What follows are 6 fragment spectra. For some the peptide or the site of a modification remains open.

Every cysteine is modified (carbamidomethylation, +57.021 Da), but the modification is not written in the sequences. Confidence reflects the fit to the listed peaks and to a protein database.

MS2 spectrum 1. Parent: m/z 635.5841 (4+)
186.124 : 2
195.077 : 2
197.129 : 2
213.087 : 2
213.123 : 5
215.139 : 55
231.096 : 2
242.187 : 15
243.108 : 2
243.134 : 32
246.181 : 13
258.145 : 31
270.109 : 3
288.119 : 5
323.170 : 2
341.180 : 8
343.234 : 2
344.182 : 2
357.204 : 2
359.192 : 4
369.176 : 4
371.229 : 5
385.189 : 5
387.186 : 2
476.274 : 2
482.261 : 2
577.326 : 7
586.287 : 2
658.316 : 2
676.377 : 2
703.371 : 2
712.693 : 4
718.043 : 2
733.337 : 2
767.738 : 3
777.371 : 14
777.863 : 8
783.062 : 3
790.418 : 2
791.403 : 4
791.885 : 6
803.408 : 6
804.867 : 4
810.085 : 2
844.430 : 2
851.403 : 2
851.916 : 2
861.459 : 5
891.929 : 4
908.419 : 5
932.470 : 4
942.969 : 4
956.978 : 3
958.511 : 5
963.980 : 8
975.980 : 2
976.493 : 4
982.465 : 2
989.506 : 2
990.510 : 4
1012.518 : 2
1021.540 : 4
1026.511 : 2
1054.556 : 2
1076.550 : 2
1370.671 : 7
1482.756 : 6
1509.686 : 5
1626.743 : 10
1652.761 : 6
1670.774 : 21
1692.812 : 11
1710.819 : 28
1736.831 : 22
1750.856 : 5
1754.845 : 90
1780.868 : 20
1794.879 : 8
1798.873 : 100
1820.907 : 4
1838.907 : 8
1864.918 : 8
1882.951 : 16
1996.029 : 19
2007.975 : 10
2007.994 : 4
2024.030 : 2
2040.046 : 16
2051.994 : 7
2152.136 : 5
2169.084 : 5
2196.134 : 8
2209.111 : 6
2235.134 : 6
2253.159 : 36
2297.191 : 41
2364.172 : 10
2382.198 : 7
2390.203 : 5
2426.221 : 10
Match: unidentified
Precursor neutral mass: 2538.307 Da

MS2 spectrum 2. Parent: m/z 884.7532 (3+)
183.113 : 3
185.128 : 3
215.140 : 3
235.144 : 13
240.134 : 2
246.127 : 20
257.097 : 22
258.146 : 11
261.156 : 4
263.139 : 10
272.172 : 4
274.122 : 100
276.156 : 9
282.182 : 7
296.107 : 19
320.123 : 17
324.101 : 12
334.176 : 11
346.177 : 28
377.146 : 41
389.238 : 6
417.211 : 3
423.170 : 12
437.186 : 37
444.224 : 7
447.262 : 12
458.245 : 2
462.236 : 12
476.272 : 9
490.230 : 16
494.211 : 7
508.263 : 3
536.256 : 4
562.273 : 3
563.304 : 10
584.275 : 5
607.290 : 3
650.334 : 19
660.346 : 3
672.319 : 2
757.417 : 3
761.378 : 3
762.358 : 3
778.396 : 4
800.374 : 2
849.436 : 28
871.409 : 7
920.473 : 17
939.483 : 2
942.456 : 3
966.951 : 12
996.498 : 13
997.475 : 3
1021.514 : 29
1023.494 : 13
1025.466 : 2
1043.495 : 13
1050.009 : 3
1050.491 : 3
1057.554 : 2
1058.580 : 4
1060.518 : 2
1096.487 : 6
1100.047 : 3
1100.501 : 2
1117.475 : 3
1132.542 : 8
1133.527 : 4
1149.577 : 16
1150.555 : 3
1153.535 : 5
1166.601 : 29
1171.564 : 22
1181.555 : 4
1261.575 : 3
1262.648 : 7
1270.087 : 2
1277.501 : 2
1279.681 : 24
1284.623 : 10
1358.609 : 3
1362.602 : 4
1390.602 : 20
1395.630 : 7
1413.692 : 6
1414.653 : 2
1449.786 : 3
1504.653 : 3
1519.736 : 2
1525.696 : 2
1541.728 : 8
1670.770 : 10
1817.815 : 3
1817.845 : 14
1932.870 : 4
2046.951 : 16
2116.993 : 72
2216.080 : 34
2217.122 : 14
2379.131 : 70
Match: LCYVALDFEQEIQTAAQSSSLEK, carrying a sodium ion in place of a proton (+21.982 Da) at an undetermined site - 0.90
Precursor neutral mass: 2651.238 Da
Ions assigned: y2 at 276.156 | y3 at 389.238 | y4 at 476.272 | y5 at 563.304 | y6 at 650.334 | y7 at 778.396 | y8 at 849.436 | y9 at 920.473 | y10 at 1021.514 | y11 at 1149.577 | y12 at 1262.648 | y13 at 1413.692 | y14 at 1541.728 | y15 at 1670.770 | y16 at 1817.845 | y17 at 1932.870 | y17²⁺ at 966.951 | y18²⁺ at 1023.494 | y19 at 2116.993 | y20 at 2216.080 | y21 at 2379.131 | y22²⁺ at 1270.087 | b2 at 274.122 | b3 at 437.186 | b4 at 536.256 | b5 at 607.290 | b11 at 1390.602 | y2-H2O at 258.146 | y7-NH3 at 761.378 | y11-NH3 at 1132.542 | y14-H2O²⁺ at 762.358 | y19-H2O²⁺ at 1050.009 | y19-NH3²⁺ at 1050.491 | y21-NH3²⁺ at 1181.555 | y22-NH3²⁺ at 1261.575 | a2 at 246.127 | a11 at 1362.602 | int AL at 185.128 | int YV-CO at 235.144 | int YV at 263.139 | int CY-CO at 296.107 | int CY at 324.101 | int YVA at 334.176 | int CYV at 423.170 | int YVAL at 447.262

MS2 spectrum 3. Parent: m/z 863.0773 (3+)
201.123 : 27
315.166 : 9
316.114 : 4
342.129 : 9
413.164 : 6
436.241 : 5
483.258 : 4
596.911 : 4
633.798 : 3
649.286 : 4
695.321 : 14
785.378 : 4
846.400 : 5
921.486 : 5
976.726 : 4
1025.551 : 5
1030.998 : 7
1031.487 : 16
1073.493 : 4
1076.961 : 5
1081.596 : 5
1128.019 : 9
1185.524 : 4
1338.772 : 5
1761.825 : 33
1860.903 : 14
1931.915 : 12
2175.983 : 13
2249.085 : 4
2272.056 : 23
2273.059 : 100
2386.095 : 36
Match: no peptide assigned
Precursor neutral mass: 2586.210 Da

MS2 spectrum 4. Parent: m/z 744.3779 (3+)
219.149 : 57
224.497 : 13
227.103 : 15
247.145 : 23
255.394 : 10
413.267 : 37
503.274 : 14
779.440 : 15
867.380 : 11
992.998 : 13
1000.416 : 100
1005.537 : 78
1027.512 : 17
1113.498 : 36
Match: VFITDDATDLIPEWLSFVK plus a sodium ion in place of a proton (+21.982 Da), site not determined - 0.40
Precursor neutral mass: 2230.112 Da
Ions assigned: y6 at 779.440 | y8 at 1005.537 | y8²⁺ at 503.274 | y17²⁺ at 992.998 | b2 at 247.145 | b9 at 1000.416 | b10 at 1113.498 | b8-H2O at 867.380 | a2 at 219.149 | int PE at 227.103

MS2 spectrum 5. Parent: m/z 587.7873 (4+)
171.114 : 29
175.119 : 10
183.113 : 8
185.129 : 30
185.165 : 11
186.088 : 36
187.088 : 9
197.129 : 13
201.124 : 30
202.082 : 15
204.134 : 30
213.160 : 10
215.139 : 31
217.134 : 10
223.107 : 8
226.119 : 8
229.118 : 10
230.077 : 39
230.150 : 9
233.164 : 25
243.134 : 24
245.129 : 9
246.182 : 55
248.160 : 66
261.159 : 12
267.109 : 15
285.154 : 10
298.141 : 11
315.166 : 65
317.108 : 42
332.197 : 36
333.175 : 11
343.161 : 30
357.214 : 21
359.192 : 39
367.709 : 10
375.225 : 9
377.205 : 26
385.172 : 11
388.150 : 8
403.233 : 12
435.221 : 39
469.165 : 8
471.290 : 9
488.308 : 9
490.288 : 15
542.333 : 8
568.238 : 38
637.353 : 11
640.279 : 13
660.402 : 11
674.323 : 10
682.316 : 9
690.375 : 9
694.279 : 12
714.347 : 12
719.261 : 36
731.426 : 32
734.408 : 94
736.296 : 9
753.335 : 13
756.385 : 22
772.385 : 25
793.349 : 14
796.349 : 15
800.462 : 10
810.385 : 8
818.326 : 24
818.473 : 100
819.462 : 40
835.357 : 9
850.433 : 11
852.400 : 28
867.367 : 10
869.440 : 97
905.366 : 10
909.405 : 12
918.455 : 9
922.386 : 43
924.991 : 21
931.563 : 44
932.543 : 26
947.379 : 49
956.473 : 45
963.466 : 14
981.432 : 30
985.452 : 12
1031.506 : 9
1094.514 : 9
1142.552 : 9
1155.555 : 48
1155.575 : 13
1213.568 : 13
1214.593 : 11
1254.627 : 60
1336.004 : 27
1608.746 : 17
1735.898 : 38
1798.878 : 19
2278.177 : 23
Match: NAVEHSDVEIVAVNDPFIETK plus a sodium ion in place of a proton (+21.982 Da), site not determined - 0.90
Source protein: Glyceraldehyde-3-phosphate dehydrogenase (BJF96_g223, A0A2J8EG89)
Protein's organism: Verticillium dahliae
Precursor neutral mass: 2347.120 Da
Ions assigned: y2 at 248.160 | y3 at 377.205 | y4 at 490.288 | y5 at 637.353 | y6 at 734.408 | y6²⁺ at 367.709 | y8 at 985.452 | y10 at 1155.575 | y11 at 1254.627 | b2 at 186.088 | b3 at 285.154 | b8 at 852.400 | b9 at 981.432 | b10 at 1094.514 | y2-H2O at 230.150 | y3-H2O at 359.192 | b7-NH3 at 736.296 | b8-NH3 at 835.357

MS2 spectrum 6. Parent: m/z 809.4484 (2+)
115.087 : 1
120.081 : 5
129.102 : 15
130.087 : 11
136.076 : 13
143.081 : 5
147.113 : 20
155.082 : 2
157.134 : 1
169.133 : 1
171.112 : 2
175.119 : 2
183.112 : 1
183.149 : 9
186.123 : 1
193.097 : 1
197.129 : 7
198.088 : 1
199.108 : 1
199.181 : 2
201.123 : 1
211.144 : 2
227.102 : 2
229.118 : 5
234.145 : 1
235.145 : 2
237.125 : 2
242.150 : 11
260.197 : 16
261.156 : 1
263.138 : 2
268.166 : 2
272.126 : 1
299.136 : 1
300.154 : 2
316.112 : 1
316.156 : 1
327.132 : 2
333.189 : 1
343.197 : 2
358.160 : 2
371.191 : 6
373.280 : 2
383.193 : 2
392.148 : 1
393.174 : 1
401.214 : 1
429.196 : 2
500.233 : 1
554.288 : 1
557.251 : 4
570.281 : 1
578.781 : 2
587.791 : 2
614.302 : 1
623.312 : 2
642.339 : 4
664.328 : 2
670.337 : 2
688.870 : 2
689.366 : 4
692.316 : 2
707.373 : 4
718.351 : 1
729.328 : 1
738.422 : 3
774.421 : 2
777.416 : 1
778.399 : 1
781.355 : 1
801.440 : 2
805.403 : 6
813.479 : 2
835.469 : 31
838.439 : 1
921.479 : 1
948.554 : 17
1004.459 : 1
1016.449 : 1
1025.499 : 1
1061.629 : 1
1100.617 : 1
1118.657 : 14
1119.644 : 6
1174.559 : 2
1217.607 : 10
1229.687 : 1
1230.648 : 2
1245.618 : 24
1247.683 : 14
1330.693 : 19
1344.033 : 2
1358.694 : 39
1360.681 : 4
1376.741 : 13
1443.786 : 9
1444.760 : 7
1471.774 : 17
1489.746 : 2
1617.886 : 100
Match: unknown
Precursor neutral mass: 1616.882 Da

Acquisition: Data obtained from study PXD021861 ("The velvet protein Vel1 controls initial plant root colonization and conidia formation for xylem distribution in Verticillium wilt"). Origin (species): Verticillium dahliae JR2. Mycelium grown 72 h in potato dextrose medium; lysate GFP-Trap pull-down, glycine elution, chloroform-methanol precipitation, RapiGest, trypsin digestion, StageTip cleanup; nanoLC on PepMap C18 50 cm column, Q Exactive HF, HCD, label-free quantification. Protease: trypsin. Which instrument? Q Exactive HF. Processing: isotope clusters collapsed and converted to charge 1; other peaks left as measured.